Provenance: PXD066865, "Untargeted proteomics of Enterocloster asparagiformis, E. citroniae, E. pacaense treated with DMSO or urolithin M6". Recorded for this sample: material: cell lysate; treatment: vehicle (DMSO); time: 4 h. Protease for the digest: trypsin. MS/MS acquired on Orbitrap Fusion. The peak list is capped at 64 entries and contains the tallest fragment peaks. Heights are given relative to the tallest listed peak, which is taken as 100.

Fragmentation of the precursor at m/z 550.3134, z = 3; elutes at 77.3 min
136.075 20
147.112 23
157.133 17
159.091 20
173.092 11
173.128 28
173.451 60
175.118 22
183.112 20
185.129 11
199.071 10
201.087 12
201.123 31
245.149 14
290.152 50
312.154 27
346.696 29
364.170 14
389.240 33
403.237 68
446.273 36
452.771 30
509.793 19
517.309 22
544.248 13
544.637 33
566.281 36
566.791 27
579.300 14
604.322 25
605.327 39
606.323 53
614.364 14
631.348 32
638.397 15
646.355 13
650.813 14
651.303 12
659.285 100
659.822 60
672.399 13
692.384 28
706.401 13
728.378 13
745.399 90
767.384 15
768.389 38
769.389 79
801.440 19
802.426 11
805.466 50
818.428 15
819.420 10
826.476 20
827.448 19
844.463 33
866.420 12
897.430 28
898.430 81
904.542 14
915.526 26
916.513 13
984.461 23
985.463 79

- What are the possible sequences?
  HGRLDILVNNAGITR (confidence 0.99)

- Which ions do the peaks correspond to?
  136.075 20 ?
147.112 23 ?
157.133 17 ?
159.091 20 ?
173.092 11 ?
173.128 28 ?
173.451 60 ?
175.118 22 y1
183.112 20 ?
185.129 11 ?
199.071 10 ?
201.087 12 ?
201.123 31 ?
245.149 14 ?
290.152 50 b5++
312.154 27 ?
346.696 29 b6++
364.170 14 ?
389.240 33 ?
403.237 68 b7++
446.273 36 y4
452.771 30 b8++
509.793 19 b9++
517.309 22 y5
544.248 13 ?
544.637 33 p-NH3+++
566.281 36 ?
566.791 27 ?
579.300 14 b5
604.322 25 ?
605.327 39 ?
606.323 53 ?
614.364 14 ?
631.348 32 y6
638.397 15 ?
646.355 13 ?
650.813 14 ?
651.303 12 ?
659.285 100 ?
659.822 60 ?
672.399 13 ?
692.384 28 b6
706.401 13 ?
728.378 13 ?
745.399 90 y7
767.384 15 ?
768.389 38 ?
769.389 79 ?
801.440 19 ?
802.426 11 ?
805.466 50 b7
818.428 15 ?
819.420 10 ?
826.476 20 ?
827.448 19 ?
844.463 33 y8
866.420 12 ?
897.430 28 ?
898.430 81 ?
904.542 14 b8
915.526 26 ?
916.513 13 ?
984.461 23 ?
985.463 79 ?

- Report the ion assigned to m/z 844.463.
  The identity of the m/z 844.463 peak is y8: the last 8 residues (VNNAGITR), charge 1+.

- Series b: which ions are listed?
  b5, b6, b7, b8 and b9.

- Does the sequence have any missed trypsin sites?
  Missed sites: 1, after R3.

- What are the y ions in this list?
  y1, y4, y5, y6, y7 and y8.